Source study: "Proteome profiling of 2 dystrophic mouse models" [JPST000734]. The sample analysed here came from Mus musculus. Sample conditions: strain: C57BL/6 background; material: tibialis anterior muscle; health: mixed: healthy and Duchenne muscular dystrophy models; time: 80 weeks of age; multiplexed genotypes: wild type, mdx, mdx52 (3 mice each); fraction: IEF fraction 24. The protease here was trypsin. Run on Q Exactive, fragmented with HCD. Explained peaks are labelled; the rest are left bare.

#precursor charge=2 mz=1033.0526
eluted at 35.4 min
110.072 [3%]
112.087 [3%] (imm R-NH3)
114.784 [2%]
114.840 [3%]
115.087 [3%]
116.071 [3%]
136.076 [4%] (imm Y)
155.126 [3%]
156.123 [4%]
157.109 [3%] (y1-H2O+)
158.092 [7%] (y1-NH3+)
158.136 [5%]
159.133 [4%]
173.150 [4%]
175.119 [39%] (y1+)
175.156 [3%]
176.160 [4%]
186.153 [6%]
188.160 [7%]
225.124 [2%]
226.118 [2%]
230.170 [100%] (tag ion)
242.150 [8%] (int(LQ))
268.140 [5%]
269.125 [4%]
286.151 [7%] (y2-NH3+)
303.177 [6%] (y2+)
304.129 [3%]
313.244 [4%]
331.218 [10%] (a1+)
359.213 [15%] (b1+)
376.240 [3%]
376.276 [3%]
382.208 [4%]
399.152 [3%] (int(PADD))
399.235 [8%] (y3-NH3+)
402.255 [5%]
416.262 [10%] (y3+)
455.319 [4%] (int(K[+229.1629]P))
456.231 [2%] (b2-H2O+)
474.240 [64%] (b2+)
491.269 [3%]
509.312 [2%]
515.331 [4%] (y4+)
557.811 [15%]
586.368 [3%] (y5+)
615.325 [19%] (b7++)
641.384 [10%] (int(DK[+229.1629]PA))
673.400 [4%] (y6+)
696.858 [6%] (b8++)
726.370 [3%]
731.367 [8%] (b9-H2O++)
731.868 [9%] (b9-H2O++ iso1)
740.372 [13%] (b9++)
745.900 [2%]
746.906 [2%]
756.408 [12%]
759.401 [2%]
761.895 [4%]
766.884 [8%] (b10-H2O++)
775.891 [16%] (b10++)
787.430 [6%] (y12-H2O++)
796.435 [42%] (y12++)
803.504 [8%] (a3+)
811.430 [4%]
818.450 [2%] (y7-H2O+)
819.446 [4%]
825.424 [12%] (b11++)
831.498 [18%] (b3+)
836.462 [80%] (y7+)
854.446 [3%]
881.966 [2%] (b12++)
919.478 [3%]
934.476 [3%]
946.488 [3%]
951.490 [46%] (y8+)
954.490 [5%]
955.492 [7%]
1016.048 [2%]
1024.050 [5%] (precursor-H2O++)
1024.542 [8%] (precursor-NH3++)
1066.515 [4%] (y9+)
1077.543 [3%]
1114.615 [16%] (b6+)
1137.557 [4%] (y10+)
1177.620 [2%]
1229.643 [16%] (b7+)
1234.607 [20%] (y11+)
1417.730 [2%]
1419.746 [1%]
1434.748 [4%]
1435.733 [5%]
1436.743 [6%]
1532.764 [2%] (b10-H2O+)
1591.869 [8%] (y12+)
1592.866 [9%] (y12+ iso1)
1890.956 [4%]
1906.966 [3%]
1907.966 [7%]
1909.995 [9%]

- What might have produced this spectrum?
  [+229.1629]-EDK[+229.1629]PADDYSAVLQR
Certainty: 0.99
Also possible: none